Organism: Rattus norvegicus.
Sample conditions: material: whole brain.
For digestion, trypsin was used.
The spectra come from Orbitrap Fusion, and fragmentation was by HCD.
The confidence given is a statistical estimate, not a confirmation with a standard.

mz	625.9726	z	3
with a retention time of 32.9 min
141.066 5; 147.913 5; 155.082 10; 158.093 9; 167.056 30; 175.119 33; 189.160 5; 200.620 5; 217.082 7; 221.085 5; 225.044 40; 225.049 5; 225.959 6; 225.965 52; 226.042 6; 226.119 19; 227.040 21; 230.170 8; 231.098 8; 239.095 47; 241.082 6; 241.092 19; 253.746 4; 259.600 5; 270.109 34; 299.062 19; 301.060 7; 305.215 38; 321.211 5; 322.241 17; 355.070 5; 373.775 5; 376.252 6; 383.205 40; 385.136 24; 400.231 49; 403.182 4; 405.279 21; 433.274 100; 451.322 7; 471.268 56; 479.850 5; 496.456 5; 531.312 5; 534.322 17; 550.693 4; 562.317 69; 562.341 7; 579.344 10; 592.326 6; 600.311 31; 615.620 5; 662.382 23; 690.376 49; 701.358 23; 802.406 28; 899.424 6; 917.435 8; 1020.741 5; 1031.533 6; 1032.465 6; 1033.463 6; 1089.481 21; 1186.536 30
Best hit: [TMTpro]-QEQPGDDTTEAPQR (secure)
Mods: a TMTpro tag on the N-terminus; Chemical formula: C70[13C]7H123N21[15N]2O31; Calculated mass: 1874.8931 Da; Matched intensity: 66%; Bond coverage: 12 of 13; Observed mass: 1874.896 Da; Residues the ladder does not order: P12-Q13
Fragment ions: 175.119 y1 +R | 400.231 y3 +PQ | 200.620 y3++ | 471.268 y4 +A | 600.311 y5 +E | 701.358 y6 +T | 802.406 y7 +T | 917.435 y8 +D | 1032.465 y9 +D | 1089.481 y10 +G | 1186.536 y11 +P | 433.274 b1 +[TMTpro]-Q | 562.317 b2 +E | 690.376 b3 +Q | 158.093 y1-NH3 | 383.205 y3-NH3 | 899.424 y8-H2O | 405.279 a1 | 534.322 a2 | 662.382 a3 | 155.082 internal PG | 217.082 internal DT | 226.119 internal QP | 231.098 internal TE | 270.109 internal PGD | 385.136 internal PGDD | 403.182 internal TTEA | 305.215 cleaved tag | 1033.463 y9 isotope